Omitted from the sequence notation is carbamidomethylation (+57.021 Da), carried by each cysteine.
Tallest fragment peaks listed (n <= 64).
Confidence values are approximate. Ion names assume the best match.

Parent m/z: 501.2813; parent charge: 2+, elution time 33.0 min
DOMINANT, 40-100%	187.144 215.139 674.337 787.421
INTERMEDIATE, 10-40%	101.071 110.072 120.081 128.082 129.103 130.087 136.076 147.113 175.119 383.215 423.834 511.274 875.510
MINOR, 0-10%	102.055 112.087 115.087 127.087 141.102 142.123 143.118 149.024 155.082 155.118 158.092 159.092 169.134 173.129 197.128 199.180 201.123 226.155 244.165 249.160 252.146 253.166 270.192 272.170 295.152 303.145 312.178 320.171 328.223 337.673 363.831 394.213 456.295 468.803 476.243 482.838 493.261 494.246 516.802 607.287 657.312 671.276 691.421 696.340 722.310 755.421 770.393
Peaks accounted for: 175.119 (y1) | 312.178 (y2) | 383.215 (y3) | 511.274 (y4) | 674.337 (y5) | 337.673 (y5(2+)) | 787.421 (y6) | 394.213 (y6(2+)) | 215.139 (b2) | 328.223 (b3) | 158.092 (y1-NH3) | 295.152 (y2-NH3) | 493.261 (y4-H2O) | 494.246 (y4-NH3) | 657.312 (y5-NH3) | 770.393 (y6-NH3) | 197.128 (b2-H2O) | 187.144 (a2) | 101.071 (immonium Q) | 110.072 (immonium H) | 112.087 (immonium R-NH3) | 136.076 (immonium Y)
Candidates, best first: {"TLLYQAHR": 0.99}
Theoretical neutral mass: 1000.5454 Da | Backbone bonds with an ion: 6 of 7 | Cleavage: one end was not made by the enzyme | Residues the ladder does not order: T1-L2

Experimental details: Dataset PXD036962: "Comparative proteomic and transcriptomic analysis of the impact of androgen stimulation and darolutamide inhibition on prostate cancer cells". The biological material was derived from Homo sapiens. The sample: strain: VCaP; material: prostate cancer cell line. The sample was digested using trypsin. MS instrument: Q Exactive Plus | fragmentation: HCD.